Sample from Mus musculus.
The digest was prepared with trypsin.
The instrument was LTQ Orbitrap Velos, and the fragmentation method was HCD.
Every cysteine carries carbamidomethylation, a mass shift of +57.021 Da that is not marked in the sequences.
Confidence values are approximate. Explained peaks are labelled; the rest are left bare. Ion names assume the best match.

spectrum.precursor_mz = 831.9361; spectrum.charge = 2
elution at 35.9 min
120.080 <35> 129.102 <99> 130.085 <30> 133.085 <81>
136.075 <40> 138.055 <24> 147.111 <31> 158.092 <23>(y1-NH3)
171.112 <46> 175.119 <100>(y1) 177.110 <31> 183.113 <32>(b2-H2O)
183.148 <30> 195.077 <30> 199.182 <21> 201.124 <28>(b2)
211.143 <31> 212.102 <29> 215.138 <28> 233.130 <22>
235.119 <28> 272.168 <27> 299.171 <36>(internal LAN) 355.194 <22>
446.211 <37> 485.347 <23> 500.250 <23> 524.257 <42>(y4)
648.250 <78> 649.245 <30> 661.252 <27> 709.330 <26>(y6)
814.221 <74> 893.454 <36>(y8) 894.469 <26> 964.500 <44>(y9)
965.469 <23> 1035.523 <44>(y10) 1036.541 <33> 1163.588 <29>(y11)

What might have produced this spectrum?
- VTLGEQAAALANPHDR: 0.99

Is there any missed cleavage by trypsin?
Missed cleavages: none.

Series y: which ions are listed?
y1, y4, y6, y8, y9, y10 and y11.

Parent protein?
HECT-type E3 ubiquitin transferase (Herc1, E9PZP8), residues 3153 to 3168.

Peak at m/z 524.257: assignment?
The peak at m/z 524.257 is the ion y4, which here means the last 4 residues (PHDR), charge 1+.